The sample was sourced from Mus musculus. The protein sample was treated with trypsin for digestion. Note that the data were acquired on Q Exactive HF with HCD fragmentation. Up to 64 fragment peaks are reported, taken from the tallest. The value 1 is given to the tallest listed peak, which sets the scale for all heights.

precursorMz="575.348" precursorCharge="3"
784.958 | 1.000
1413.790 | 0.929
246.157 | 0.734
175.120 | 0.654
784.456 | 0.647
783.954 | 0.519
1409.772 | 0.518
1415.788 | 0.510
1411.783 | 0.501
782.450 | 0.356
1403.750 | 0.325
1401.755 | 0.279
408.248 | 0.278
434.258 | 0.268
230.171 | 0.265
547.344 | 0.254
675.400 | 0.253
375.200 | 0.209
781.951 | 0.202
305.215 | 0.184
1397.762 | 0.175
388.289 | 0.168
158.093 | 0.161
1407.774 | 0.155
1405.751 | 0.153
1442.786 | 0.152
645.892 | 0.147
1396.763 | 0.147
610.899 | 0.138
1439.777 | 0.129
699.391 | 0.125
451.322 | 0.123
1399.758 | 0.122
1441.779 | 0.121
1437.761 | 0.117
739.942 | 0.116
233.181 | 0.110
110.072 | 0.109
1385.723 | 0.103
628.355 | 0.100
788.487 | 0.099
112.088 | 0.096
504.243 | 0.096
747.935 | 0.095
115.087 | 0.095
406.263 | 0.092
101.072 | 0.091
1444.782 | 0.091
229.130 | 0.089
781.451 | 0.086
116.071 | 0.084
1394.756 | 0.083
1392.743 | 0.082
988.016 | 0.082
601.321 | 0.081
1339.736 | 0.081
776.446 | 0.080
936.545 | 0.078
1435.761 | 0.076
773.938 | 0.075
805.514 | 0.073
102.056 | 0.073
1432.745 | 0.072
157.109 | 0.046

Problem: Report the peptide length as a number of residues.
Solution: Length: 9 residues.

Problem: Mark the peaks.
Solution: y2 (246.157) | y1 (175.120) | b1 (434.258) | b2 (547.344) | b3 (675.400) | y3 (375.200) | cleaved tag (305.215) | y1-NH3 (158.093) | y8++ (645.892) | b5++ (610.899) | b7++ (739.942) | b4 (788.487) | imm(R-NH3) (112.088) | y4 (504.243) | a1 (406.263) | imm(Q) (101.072) | y2-NH3 (229.130) | y5 (936.545) | imm(E) (102.056) | y1-H2O (157.109)

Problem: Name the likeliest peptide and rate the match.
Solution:
* (tmtpro)-ELQLK(tmtpro)EEAR [high]